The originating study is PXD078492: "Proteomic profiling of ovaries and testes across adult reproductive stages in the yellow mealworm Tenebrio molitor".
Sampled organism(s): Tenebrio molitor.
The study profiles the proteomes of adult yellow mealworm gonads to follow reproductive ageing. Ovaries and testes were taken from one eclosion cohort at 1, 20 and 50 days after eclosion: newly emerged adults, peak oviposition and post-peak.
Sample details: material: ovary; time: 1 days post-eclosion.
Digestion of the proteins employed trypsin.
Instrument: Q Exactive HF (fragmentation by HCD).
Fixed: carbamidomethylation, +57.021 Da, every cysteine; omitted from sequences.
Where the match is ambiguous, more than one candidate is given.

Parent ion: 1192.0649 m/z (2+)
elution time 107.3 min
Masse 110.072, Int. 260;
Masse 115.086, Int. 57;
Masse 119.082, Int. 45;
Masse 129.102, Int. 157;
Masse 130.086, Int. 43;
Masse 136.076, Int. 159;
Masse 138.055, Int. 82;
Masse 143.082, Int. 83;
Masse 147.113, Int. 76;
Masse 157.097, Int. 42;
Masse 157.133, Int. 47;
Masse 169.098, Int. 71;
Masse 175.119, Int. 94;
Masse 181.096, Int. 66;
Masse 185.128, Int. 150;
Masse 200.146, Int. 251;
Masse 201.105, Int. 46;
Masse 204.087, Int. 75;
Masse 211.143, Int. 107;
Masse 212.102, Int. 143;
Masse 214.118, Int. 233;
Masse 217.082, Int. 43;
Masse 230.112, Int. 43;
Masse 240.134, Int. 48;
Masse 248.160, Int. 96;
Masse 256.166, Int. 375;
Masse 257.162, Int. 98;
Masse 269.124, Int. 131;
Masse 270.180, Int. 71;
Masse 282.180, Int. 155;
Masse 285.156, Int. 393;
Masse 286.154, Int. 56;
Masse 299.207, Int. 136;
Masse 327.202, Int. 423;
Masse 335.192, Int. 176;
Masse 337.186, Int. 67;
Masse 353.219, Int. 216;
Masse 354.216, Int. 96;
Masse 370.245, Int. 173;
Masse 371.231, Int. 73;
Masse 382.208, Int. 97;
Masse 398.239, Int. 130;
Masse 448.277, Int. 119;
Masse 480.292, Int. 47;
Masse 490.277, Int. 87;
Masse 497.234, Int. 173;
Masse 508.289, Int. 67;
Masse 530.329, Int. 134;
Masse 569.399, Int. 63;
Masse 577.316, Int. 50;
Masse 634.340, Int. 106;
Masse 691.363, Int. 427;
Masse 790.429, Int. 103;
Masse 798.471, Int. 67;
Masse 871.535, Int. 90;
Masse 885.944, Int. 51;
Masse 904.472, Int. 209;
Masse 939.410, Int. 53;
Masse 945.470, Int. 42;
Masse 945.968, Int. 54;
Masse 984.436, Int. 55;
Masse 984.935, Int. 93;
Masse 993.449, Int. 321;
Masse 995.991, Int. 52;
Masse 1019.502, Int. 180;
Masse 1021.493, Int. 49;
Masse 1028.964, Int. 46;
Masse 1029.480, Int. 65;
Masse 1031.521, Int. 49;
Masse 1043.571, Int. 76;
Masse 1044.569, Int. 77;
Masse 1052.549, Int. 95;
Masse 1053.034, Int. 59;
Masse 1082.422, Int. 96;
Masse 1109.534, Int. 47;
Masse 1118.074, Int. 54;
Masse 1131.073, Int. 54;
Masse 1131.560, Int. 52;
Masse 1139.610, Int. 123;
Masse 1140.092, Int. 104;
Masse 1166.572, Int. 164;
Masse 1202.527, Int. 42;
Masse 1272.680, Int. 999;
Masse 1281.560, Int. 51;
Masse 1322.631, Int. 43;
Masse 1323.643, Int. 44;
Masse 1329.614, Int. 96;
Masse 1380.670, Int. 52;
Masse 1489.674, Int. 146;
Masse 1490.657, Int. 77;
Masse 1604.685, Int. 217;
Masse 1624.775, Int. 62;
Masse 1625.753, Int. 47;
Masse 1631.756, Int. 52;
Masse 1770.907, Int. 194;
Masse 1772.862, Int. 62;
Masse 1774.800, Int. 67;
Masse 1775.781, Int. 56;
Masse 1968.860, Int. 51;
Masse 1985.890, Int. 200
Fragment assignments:
147.113  y1
248.160  y2
335.192  y3
448.277  y4
577.316  y5
634.340  y6
691.363  y7
790.429  y8
904.472  y9
1019.502  y10
1166.572  y11
1329.614  y12
1489.674  y13
1604.685  y14
1774.800  y16
1985.890  y18
993.449  y18^2
1028.964  y19^2
185.128  b2
256.166  b3
327.202  b4
398.239  b5
129.102  y1-H2O
130.086  y1-NH3
1968.860  y18-NH3
984.436  y18-H2O^2
984.935  y18-NH3^2
157.133  a2
299.207  a4
370.245  a5
214.118  internal AAA
240.134  internal AAP
269.124  internal PNG
285.156  internal NGI
382.208  internal PNGI
497.234  internal PNGID
136.076  immonium Y
Putative peptide: LAAAAPNGIDCYFDNVGGELSTK [confident]
Formula: C103H159N27O36S
Calculated monoisotopic mass: 2382.1162 Da
Bonds covered: 19 of 22
Measured neutral mass: 2382.115 Da
Order not fixed by the main ion series: L1-A2, P6-N7, G8-I9